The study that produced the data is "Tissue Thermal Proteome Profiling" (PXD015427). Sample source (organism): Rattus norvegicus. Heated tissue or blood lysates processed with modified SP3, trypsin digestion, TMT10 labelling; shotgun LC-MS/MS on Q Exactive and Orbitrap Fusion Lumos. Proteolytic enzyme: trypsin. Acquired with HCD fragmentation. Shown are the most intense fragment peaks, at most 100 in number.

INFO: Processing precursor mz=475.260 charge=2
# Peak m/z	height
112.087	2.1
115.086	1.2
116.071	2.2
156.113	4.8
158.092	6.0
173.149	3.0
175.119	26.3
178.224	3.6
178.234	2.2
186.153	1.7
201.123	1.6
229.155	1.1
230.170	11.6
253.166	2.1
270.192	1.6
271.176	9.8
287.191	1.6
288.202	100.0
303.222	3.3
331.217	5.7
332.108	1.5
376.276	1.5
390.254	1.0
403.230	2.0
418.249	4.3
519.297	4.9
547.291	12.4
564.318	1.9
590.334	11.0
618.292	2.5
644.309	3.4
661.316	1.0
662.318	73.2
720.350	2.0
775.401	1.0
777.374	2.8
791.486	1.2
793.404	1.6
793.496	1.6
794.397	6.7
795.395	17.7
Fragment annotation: y1 +R 175.119, y2 +L 288.202, y3 +D 403.230, b2 +SI 201.123, b5 +FAQ 547.291, b6 +D 662.318, b7 +L 775.401, y1-NH3 158.092, y2-H2O 270.192, y2-NH3 271.176, b6-H2O 644.309, a5 519.297, immonium R-NH3 112.087
Proposed peptide: SIFAQDLR
Confidence: possible, 40%
Competing matches: none of these - possible, 60%